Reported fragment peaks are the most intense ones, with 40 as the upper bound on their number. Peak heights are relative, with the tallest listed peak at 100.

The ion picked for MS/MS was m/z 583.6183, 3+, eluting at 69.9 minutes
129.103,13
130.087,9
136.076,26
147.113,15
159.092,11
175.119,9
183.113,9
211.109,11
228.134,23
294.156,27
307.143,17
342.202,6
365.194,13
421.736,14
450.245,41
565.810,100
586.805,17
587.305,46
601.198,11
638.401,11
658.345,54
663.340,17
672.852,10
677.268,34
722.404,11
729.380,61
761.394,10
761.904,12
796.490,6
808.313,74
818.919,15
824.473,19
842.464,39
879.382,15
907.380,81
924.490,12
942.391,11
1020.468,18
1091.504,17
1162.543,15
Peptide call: [Gln->pyro-Glu]-QMRDYMVLAAHFQR
Estimated probability: 99%
Modifications: cyclisation to pyroglutamate on the N-terminus; Calculated mass: 1747.8287 Da; Cleavages seen: 8 of 13; Protein's organism: Homo sapiens; Precursor neutral mass: 1747.833 Da; Order taken from the database: Q1-Y5, F12-Q13
What each peak is:
ion	m/z
y1	175.119
y3	450.245
y4	587.305
y4 2+	294.156
y5	658.345
y6	729.380
y6 2+	365.194
y7	842.464
y7 2+	421.736
b5	677.268
b6	808.313
b7	907.380
b8	1020.468
b9	1091.504
b10	1162.543
a7	879.382
imm(Y)	136.076

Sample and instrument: This one is from Homo sapiens. Conditions of this sample: strain: U2OS; treatment: hydroxyurea; time: 2 h; extract: His10-SUMO-2 conjugate purification (denaturing). Enzyme used for proteolysis: trypsin. Fragmentation was carried out by HCD.